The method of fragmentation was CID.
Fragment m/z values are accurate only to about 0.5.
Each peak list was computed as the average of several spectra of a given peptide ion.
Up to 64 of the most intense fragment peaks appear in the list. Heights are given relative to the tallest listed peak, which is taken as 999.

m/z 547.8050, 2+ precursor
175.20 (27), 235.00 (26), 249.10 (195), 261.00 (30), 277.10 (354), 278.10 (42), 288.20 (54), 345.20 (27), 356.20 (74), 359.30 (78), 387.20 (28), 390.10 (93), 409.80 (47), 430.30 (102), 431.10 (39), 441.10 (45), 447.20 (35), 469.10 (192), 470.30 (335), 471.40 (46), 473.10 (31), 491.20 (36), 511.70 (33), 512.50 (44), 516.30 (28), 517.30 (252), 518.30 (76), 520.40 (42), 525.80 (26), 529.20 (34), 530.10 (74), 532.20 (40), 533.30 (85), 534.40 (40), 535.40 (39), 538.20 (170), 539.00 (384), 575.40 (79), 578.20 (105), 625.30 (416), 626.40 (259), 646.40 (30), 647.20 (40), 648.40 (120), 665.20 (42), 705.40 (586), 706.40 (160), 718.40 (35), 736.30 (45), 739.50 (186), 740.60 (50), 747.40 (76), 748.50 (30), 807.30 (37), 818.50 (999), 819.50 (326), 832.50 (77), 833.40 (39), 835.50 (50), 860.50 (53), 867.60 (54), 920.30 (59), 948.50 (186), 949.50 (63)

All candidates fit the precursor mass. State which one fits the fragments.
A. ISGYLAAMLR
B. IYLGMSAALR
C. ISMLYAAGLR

IYLGMSAALR (B). Matching the b and y ions to the spectrum gives 6 for A, 18 for B and 6 for C.

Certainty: 99%
Peaks accounted for: 175.20 = y1+; 249.10 = a2+; 277.10 = b2+; 288.20 = y2+; 359.30 = y3+; 390.10 = b3+; 409.80 = y8++; 430.30 = y4+; 431.10 = y4+ iso1; 447.20 = b4+; 517.30 = y5+; 518.30 = y5+ iso1; 539.00 = precursor-H2O++; 578.20 = b5+; 648.40 = y6+; 705.40 = y7+; 706.40 = y7+ iso1; 718.40 = b7-H2O+; 736.30 = b7+; 818.50 = y8+; 819.50 = y8+ iso1